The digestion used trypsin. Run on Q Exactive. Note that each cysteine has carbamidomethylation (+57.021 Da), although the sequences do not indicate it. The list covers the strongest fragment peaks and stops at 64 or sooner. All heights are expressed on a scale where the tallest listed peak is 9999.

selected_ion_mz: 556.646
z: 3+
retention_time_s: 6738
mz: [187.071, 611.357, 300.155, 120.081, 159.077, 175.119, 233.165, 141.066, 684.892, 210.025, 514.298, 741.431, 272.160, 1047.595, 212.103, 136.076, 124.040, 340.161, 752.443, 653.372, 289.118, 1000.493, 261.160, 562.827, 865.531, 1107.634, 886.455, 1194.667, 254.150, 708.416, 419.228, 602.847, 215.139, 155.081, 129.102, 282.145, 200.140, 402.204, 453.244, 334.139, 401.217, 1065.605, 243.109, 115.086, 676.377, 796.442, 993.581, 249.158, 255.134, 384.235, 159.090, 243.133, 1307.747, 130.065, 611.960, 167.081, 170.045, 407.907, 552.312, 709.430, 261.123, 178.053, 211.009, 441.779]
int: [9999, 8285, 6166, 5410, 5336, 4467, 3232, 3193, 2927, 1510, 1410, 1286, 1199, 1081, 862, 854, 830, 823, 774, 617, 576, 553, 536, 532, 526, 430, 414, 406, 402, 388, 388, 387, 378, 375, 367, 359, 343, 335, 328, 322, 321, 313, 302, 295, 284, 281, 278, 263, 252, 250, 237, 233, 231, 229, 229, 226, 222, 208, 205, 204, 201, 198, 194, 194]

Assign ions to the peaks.
187.071: b2, 611.357: y10²⁺, 300.155: b3, 120.081: Imm-F, 159.077: a2, 175.119: y1, 233.165: int LF-CO, 684.892: y11²⁺, 514.298: y4, 741.431: y12²⁺, 272.160: a3, 212.103: int PN, 340.161: int PNQ, 752.443: y6-NH3, 653.372: y5-NH3, 261.160: int LF, 562.827: y9²⁺, 865.531: y7-NH3, 1107.634: y9-NH3, 708.416: int PNQLVR, 602.847: y10-NH3²⁺, 215.139: int EL-CO, 282.145: b3-H2O, 453.244: int PNQL, 243.109: int NQ, 676.377: y11-NH3²⁺, 993.581: y8-NH3, 243.133: int EL, 552.312: int PNQLV, 441.779: y7²⁺

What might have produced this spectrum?
GELFPNQLVRPLER, 99%

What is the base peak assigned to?
The peak at m/z 187.071 is b2: the first 2 residues (GE), charge 1+.

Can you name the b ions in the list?
b2 and b3.

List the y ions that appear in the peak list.
y1, y4, y7, y9, y10, y11 and y12.